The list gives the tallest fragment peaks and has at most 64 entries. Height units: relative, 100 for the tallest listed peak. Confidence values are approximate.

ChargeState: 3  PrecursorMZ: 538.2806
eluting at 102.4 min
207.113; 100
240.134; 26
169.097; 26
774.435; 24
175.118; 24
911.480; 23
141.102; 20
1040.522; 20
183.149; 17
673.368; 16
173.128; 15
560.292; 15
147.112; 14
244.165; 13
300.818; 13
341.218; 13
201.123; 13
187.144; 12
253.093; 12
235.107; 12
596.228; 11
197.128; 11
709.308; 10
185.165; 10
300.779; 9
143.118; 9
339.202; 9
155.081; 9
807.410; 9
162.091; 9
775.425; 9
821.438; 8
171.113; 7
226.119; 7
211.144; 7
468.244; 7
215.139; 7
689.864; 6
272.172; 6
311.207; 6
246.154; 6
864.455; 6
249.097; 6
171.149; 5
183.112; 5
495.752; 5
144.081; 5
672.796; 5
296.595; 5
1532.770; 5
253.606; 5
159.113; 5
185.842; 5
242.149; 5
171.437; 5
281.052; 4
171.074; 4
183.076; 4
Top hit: SFPAAVEHTIQWAR
Posterior probability: 99%
Modifications: none; Calculated monoisotopic mass: 1611.8158 Da; Precursor error: +2.6 ppm; Cleavages seen: 7 of 13; Protein: Ubiquitin-like modifier activating enzyme 6 (Uba6, A0ABK0LTY5); Residues the ladder does not order: S1-F2, P3-V6, H8-T9, Q11-W12
Fragment annotation: y1+ (175.118), a2+ (207.113), b2+ (235.107), PAA internal (240.134), AAV internal (242.149), y2+ (246.154), PAAV internal (339.202), PAAVE internal (468.244), y4+ (560.292), y5+ (673.368), y12++ (689.864), y7+ (911.480), y8+ (1040.522)

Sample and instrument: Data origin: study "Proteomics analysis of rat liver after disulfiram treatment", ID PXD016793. Sample: Rattus norvegicus. enzyme=trypsin. The measurements used Q Exactive as the mass spectrometer and HCD for fragmentation.